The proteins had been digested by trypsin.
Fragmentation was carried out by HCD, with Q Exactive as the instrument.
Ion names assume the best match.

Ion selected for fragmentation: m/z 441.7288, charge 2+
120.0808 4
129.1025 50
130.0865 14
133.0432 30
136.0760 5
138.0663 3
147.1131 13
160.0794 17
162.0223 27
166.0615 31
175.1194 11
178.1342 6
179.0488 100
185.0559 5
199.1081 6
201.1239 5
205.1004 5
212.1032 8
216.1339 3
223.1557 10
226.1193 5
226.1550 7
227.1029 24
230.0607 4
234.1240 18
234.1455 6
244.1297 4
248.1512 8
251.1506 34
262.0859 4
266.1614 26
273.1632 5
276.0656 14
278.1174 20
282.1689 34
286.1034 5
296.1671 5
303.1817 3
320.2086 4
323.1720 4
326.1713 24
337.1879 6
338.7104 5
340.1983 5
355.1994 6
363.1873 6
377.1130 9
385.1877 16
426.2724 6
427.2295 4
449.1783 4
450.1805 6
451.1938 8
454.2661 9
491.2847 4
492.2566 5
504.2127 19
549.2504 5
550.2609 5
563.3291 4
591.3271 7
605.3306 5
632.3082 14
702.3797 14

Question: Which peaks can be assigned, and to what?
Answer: 179.0488 = y1; 251.1506 = b2; 133.0432 = immonium C(cam); 326.1713 = internal PEV; 278.1174 = y2; 504.2127 = y4; 385.1877 = y6++; 632.3082 = y5; 223.1557 = a2; 454.2661 = internal KPEV; 337.1879 = internal KPE-H2O; 355.1994 = internal KPE; 492.2566 = internal HKPE

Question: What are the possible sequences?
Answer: IHKPEVC[Carbamidomethyl], firm, 98%